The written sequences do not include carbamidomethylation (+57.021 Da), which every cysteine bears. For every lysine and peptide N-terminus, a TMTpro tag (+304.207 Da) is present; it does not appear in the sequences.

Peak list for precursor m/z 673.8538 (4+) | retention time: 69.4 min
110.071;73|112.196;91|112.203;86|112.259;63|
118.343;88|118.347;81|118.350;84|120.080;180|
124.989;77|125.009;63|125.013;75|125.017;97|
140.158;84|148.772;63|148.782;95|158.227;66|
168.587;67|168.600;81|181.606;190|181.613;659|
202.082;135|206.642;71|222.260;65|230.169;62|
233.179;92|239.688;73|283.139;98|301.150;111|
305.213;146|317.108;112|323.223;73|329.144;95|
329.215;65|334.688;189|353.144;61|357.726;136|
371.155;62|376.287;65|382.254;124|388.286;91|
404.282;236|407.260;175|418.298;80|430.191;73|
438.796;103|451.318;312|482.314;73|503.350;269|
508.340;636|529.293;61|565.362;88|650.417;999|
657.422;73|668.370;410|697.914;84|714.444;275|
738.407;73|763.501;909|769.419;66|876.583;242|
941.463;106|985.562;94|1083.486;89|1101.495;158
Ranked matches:
1. VVFLLSNDVNSVCDGTCGK - high
Calculated monoisotopic mass: 2691.3857 Da; Precursor error: +0.1 ppm; Matched intensity: 57%; Backbone bonds with an ion: 11 of 18; Source protein: Interleukin-17 receptor B (IL17RB, Q9NRM6); Location: 392-410
Marked peaks:
imm F: 120.080
internal-SN: 202.082
internal-VNS-H2O: 283.139
internal-VNS: 301.150
intact tag: 305.213
internal-SND: 317.108
internal-NDV: 329.144
y3(2+): 334.688
a1: 376.287
b1: 404.282
internal-LSND: 430.191
y1: 451.318
b2: 503.350
y2: 508.340
b3: 650.417
y3: 668.370
b4: 763.501
y4: 769.419
b5: 876.583
y6: 941.463
y7-H2O: 1083.486
y7: 1101.495

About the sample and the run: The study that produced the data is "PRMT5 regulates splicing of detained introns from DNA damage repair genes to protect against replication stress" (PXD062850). Derived from Homo sapiens. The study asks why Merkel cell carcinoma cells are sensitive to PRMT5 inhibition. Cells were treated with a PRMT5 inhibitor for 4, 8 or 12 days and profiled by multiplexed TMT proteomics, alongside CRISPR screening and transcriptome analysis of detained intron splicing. Recorded for this sample: material: Merkel cell carcinoma cells. Proteins were digested with trypsin. The fragmentation method was HCD, and the measurements were made on Orbitrap Eclipse.